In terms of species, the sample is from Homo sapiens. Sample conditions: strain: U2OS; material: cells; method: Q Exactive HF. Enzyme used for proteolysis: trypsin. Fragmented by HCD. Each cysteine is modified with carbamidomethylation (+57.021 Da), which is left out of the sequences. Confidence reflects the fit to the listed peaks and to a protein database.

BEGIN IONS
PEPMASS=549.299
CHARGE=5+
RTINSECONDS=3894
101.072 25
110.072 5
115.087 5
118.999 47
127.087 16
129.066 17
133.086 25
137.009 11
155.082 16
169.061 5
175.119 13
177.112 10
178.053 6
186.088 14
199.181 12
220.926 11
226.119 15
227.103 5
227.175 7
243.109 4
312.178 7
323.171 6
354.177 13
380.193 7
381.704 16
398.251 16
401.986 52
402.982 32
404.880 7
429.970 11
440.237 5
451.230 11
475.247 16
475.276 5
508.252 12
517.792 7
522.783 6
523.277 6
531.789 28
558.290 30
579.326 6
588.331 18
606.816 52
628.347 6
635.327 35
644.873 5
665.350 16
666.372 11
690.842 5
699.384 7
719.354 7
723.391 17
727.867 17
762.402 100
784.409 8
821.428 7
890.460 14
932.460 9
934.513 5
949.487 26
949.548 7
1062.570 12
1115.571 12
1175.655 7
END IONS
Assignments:
| m/z | ion |
|---|---|
| 762.402 | y6+ |
| 606.816 | y10++ |
| 635.327 | y11++ |
| 558.290 | y9++ |
| 531.789 | b11++ |
| 949.487 | b10+ |
| 101.072 | a2+ |
| 588.331 | b12++ |
| 723.391 | b8+ |
| 129.066 | b2+ |
| 727.867 | y13++ |
| 381.704 | y6++ |
| 127.087 | PG-CO internal |
| 155.082 | PG internal |
| 398.251 | b4+ |
| 475.247 | b10++ |
| 665.350 | y5+ |
| 226.119 | PQ internal |
| 186.088 | GQ internal |
| 890.460 | y7+ |
| 175.119 | y1+ |
| 354.177 | PQQ internal |
| 1062.570 | b11+ |
| 1115.571 | y9+ |
| 199.181 | IL-CO internal |
| 451.230 | PPQQ internal |
| 666.372 | b7+ |
| 932.460 | b10-NH3+ |
| 784.409 | y14++ |
| 719.354 | y13-NH3++ |
| 1175.655 | b12+ |
| 227.175 | IL internal |
| 380.193 | QGPP internal |
| 312.178 | y2+ |
| 404.880 | y10+++ |
| 522.783 | b11-H2O++ |
| 523.277 | y14+++ |
| 579.326 | b12-H2O++ |
| 323.171 | PPQ internal |
| 690.842 | y12-NH3++ |
| 440.237 | y3+ |
| 227.103 | PE internal |
| 644.873 | b13++ |
| 110.072 | imm H |
| 243.109 | GQG internal |
Best hit: GALRPGNGPEILLGQGPPQQPPQQHR
Probability correct: 99%
PTMs: none
Chemical formula: C119H192N40O35
Calculated monoisotopic mass: 2741.4474 Da
Share of listed intensity explained: 72%
Backbone bonds with an ion: 17 of 25
Protein's organism: Homo sapiens